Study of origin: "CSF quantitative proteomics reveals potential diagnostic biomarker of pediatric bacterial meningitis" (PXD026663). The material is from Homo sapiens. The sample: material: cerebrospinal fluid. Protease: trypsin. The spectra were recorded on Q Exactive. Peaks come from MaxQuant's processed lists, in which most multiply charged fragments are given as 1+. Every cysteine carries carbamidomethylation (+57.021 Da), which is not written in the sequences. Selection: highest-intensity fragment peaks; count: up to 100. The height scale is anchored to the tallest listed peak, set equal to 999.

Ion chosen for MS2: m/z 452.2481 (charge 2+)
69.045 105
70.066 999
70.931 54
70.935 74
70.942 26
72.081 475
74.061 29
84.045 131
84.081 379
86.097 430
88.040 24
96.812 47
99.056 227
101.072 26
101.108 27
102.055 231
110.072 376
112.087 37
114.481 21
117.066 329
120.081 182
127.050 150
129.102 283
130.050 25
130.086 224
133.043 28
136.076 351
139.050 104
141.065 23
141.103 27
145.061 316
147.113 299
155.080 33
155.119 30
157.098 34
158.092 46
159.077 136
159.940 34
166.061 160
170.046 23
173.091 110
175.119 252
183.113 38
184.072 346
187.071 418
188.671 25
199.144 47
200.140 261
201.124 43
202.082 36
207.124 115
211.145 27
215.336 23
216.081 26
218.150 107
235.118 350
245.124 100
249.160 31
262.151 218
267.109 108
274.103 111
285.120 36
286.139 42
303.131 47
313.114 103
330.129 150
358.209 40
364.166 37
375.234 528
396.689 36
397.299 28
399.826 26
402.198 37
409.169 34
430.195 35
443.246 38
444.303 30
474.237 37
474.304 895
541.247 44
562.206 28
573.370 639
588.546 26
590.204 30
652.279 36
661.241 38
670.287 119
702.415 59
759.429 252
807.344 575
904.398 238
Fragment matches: imm. V 72.081, imm. E-H2O 84.045, imm. L/I 86.097, imm. E 102.055, imm. R-NH3 112.087, a2 117.066, b2-H2O 127.050, b2 145.061, y1-NH3 158.092, y1 175.119, b3-H2O 184.072, b3 202.082, y2-NH3 245.124, y2 262.151, SGE internal 274.103, GEV internal 286.139, b4-H2O 313.114, y3-NH3 358.209, y3 375.234, a5 402.198, b5 430.195, prec-H2O²⁺ 443.246, y4 474.304, y5 573.370, y6 702.415, y7 759.429
Peptide candidates:
#1 GSGEVVLSR: 0.99
Calculated mass: 902.4821 Da
Matched intensity: 43%
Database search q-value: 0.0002
Species: Homo sapiens
Observed mass: 902.482 Da
Termini: one end was not made by the enzyme